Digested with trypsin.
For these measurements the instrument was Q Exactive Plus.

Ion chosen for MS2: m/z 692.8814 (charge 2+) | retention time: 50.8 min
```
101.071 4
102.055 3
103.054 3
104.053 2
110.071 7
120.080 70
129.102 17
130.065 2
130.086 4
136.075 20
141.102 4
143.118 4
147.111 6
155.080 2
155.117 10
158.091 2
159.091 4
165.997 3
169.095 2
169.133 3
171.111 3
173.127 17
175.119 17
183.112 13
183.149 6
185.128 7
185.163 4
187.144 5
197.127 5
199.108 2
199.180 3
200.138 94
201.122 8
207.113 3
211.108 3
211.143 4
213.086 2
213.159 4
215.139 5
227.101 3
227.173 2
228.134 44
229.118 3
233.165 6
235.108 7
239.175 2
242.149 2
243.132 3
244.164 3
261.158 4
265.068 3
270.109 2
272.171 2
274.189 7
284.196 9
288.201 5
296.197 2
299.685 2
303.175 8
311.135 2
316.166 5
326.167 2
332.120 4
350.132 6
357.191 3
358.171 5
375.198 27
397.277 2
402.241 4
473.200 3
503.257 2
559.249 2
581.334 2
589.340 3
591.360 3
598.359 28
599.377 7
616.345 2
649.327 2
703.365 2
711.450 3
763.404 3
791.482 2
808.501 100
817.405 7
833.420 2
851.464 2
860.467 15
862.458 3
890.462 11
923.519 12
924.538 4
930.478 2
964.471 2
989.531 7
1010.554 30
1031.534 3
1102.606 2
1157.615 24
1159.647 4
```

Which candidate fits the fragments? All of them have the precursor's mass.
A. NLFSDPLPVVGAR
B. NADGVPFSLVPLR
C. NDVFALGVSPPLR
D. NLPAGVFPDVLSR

A, which is NLFSDPLPVVGAR. Matches among the b and y ions: 12 for A, 2 for B, 2 for C and 5 for D.

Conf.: near certain, 99%
Assignments: 808.501 (y8); 200.138 (a2); 120.080 (imm. F); 228.134 (b2); 1010.554 (y10); 598.359 (y6); 375.198 (b3); 1157.615 (y11); 175.119 (y1); 923.519 (y9); 303.175 (y3); 235.108 (internal FS); 350.132 (internal FSD); 183.149 (internal PL-CO); 233.165 (internal LF-CO); 197.127 (internal PV); 358.171 (b3-NH3); 211.143 (internal PL); 332.120 (internal FSD-H2O); 402.241 (y4); 261.158 (internal LF); 207.113 (internal FS-CO); 211.108 (b2-NH3); 357.191 (b3-H2O); 711.450 (y7); 169.133 (internal PV-CO); 581.334 (y6-NH3); 158.091 (y1-NH3); 559.249 (b5-H2O); 213.086 (internal DP); 299.685 (y6++); 326.167 (internal DPL); 791.482 (y8-NH3)